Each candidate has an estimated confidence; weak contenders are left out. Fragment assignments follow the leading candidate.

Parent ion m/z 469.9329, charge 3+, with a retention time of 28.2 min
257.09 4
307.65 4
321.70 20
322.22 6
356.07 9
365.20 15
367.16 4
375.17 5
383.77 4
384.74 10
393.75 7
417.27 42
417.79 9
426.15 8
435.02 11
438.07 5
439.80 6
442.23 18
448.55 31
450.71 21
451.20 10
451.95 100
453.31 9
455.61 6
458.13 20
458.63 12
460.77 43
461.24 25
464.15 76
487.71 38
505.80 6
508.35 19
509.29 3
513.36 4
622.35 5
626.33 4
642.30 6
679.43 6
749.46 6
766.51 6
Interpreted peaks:
y1 451.20
y2 508.35
y3 622.35
y4 679.43
y5 766.51
y5^2 383.77
y6^2 448.55
b1 442.23
b2 513.36
b2^2 257.09
b3 642.30
b3^2 321.70
b4^2 365.20
b5^2 393.75
b6^2 450.71
b4-H2O^2 356.07
b5-H2O^2 384.74
prec-H2O^3 464.15
y2+i 509.29
Best match: (tmtpro)-HAESGNGK(tmtpro) (confident, 99%)
Elemental formula: C47[13C]14H100N14[15N]4O19
Calculated mass: 1406.7763 Da
Matched intensity: 43%
Cleavages seen: 7 of 7
Protein: Neutral metalloproteinase (KY5_0630c, A0A291Q2C1)
Residues: 257-264
Organism: Streptomyces formicae
Precursor neutral mass: 1406.777 Da

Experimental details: Biological source: Streptomyces formicae. Recorded for this sample: material: whole-cell biomass; medium: SFM agar; time: 5 days growth. Enzyme: trypsin. Tandem mass spectra were obtained on Orbitrap Eclipse by means of CID fragmentation. The fragment scans are low resolution (about ±0.5 m/z).